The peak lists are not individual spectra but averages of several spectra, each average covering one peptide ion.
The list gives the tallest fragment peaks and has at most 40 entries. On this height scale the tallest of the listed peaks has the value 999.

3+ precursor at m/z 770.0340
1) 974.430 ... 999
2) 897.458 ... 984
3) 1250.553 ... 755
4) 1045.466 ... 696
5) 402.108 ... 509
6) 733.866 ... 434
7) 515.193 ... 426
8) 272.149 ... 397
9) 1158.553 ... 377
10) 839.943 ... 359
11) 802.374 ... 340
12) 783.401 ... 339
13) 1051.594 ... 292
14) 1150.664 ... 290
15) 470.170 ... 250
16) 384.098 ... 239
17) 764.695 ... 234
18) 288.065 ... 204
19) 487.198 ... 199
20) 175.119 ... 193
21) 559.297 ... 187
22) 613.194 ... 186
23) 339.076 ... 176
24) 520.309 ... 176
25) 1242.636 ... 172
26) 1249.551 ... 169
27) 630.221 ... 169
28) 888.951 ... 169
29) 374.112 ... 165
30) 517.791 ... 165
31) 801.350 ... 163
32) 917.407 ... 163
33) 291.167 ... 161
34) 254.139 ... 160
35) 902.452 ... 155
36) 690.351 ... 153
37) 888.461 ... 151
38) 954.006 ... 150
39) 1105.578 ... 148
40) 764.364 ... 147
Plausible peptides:
#1 C[+39.9949]GSNIDLVSHHEEVLDKTSGK (secure, 99%)
Modified residues: cyclised carbamidomethylation on C1
Calculated monoisotopic mass: 2307.0801 Da
Matched intensity: 48%
Bonds covered: 11 of 20
Protein: Bifunctional glutathionylspermidine synthetase/amidase (gss, P0AES0)
Organism: Escherichia coli
Stretches of unproven order: C1-S3, E12-D16, K17-T18, S19-K21
Fragment matches:
1) 974.430 ... 999 "unknown"
2) 897.458 ... 984 "y_16^2+"
3) 1250.553 ... 755 "unknown"
4) 1045.466 ... 696 "unknown"
5) 402.108 ... 509 "b_4"
6) 733.866 ... 434 "y_13^2+"
7) 515.193 ... 426 "b_5"
8) 272.149 ... 397 "unknown"
9) 1158.553 ... 377 "unknown"
10) 839.943 ... 359 "y_15^2+"
11) 802.374 ... 340 "unknown"
12) 783.401 ... 339 "y_14^2+"
13) 1051.594 ... 292 "unknown"
14) 1150.664 ... 290 "unknown"
15) 470.170 ... 250 "unknown"
16) 384.098 ... 239 "b_4-H2O"
17) 764.695 ... 234 "parent-NH3^3+ isotope"
18) 288.065 ... 204 "b_3"
19) 487.198 ... 199 "a_5"
20) 175.119 ... 193 "unknown"
21) 559.297 ... 187 "unknown"
22) 613.194 ... 186 "b_6-NH3"
23) 339.076 ... 176 "unknown"
24) 520.309 ... 176 "y_5"
25) 1242.636 ... 172 "y_11"
26) 1249.551 ... 169 "unknown"
27) 630.221 ... 169 "b_6"
28) 888.951 ... 169 "y_16-NH3^2+"
29) 374.112 ... 165 "a_4"
30) 517.791 ... 165 "unknown"
31) 801.350 ... 163 "unknown"
32) 917.407 ... 163 "unknown"
33) 291.167 ... 161 "y_3"
34) 254.139 ... 160 "unknown"
35) 902.452 ... 155 "unknown"
36) 690.351 ... 153 "y_12^2+"
37) 888.461 ... 151 "unknown"
38) 954.006 ... 150 "y_17^2+"
39) 1105.578 ... 148 "y_10"
40) 764.364 ... 147 "parent-NH3^3+"

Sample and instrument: This sample is of Escherichia coli origin. Frag. method: HCD.